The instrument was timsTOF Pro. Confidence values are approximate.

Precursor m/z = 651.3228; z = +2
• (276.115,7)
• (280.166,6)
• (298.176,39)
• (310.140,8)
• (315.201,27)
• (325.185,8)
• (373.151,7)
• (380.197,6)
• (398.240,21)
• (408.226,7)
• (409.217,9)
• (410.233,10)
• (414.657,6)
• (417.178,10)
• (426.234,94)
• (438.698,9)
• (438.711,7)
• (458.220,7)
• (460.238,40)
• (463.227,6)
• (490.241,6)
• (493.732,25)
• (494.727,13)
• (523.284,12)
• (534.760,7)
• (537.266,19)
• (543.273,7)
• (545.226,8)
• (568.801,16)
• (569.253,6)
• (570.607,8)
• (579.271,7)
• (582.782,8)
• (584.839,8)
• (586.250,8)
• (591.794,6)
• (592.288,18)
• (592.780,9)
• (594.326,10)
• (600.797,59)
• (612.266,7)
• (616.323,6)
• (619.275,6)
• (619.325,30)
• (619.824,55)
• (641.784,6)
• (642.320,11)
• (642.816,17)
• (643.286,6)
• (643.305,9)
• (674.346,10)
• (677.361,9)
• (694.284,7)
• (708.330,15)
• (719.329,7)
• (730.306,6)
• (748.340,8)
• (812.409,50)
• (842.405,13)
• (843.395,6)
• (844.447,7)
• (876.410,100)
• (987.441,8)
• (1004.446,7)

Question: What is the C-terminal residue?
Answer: Lysine (K)

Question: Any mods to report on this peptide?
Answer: Yes, as follows: oxidation on M8.

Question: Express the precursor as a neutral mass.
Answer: Subtract 1.00728 from the m/z and multiply the result by 2: 1300.631 Da.

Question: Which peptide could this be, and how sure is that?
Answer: TPVQPATM(ox)PSEK (prob. 99%)

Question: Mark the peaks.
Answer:
460.238  y4
708.330  y6
876.410  y8
438.711  y8^2+
600.797  y11^2+
298.176  b3
426.234  b4
523.284  b5
594.326  b6
842.405  b8
812.409  y8-64
987.441  y9-17
493.732  y9-18^2+
543.273  y10-18^2+
568.801  y11-64^2+
591.794  y11-18^2+
592.288  y11-17^2+
280.166  b3-18
408.226  b4-18
677.361  b7-18
398.240  a4
619.325  parent-64^2+
642.320  parent-18^2+
642.816  parent-17^2+
325.185  int(PVQ)
417.178  int(PATM(ox))

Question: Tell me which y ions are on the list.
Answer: y4, y6, y8 and y11.